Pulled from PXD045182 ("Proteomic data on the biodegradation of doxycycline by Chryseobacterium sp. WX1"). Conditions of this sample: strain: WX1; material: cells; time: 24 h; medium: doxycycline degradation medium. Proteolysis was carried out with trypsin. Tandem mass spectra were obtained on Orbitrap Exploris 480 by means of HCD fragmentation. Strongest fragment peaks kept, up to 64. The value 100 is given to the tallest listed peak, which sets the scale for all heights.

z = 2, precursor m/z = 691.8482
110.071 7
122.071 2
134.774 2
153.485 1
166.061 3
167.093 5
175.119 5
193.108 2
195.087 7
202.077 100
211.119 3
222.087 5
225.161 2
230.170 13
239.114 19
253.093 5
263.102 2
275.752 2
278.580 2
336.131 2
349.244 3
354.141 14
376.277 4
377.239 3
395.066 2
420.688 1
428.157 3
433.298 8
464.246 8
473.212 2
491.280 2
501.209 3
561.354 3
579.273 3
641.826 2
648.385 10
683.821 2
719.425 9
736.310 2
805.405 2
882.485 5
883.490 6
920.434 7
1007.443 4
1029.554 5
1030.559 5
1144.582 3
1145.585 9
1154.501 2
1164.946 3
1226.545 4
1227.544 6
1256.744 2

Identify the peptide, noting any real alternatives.
#1 THDFYASQGK(+229.16) (confidence 0.99)

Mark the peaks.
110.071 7 H immonium
122.071 2 none
134.774 2 none
153.485 1 none
166.061 3 none
167.093 5 none
175.119 5 none
193.108 2 none
195.087 7 none
202.077 100 none
211.119 3 a2+
222.087 5 none
225.161 2 none
230.170 13 cleaved tag
239.114 19 b2+
253.093 5 none
263.102 2 none
275.752 2 none
278.580 2 none
336.131 2 b3-H2O+
349.244 3 none
354.141 14 b3+
376.277 4 y1+
377.239 3 none
395.066 2 none
420.688 1 none
428.157 3 none
433.298 8 y2+
464.246 8 none
473.212 2 a4+
491.280 2 none
501.209 3 b4+
561.354 3 y3+
579.273 3 none
641.826 2 none
648.385 10 y4+
683.821 2 none
719.425 9 y5+
736.310 2 none
805.405 2 none
882.485 5 y6+
883.490 6 none
920.434 7 none
1007.443 4 none
1029.554 5 y7+
1030.559 5 y7+ 13C
1144.582 3 y8+
1145.585 9 none
1154.501 2 none
1164.946 3 none
1226.545 4 none
1227.544 6 none
1256.744 2 none

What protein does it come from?
Phosphoenolpyruvate carboxylase (EG352_00260, A0AAD0YS08, Chryseobacterium indologenes), residues 557 to 566 (shared; other genes: 4).

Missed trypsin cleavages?
No site was missed.

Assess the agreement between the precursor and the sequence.
We calculate m/z 691.8487, so the error is -0.8 ppm.